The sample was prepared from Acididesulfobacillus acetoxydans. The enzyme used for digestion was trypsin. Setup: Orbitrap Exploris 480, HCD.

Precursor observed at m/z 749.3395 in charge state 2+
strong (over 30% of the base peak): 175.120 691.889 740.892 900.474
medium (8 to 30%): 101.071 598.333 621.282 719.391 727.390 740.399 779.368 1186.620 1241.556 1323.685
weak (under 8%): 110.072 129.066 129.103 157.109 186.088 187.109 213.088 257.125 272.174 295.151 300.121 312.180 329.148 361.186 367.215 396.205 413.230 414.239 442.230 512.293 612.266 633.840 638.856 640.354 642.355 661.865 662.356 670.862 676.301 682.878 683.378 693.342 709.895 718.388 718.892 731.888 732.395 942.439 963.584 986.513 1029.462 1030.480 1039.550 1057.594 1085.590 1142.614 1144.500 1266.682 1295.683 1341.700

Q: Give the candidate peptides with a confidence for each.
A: AGQPDSYSPAYGER - 0.99

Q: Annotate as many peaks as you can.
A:
m/z 101.07: a2+
m/z 129.07: b2+
m/z 157.11: y1-H2O+
m/z 175.12: y1+
m/z 257.13: b3+
m/z 300.12: internal-PDS
m/z 361.19: y3+
m/z 612.27: y11-H2O++
m/z 621.28: y11++
m/z 676.30: y12-H2O++
m/z 779.37: y7+
m/z 942.44: y8+
m/z 1029.46: y9+
m/z 1144.50: y10+
m/z 1241.56: y11+
Likely co-fragmented peptide: DVGGLRPYQVTHR, 2+, precursor 749.40. Ions: y2+ 312.18, b4+ 329.15, y3+ 413.23, b5+ 442.23, b6+ 598.33, y5+ 640.35, y7+ 900.47, b9+ 986.51, b12+ 1323.69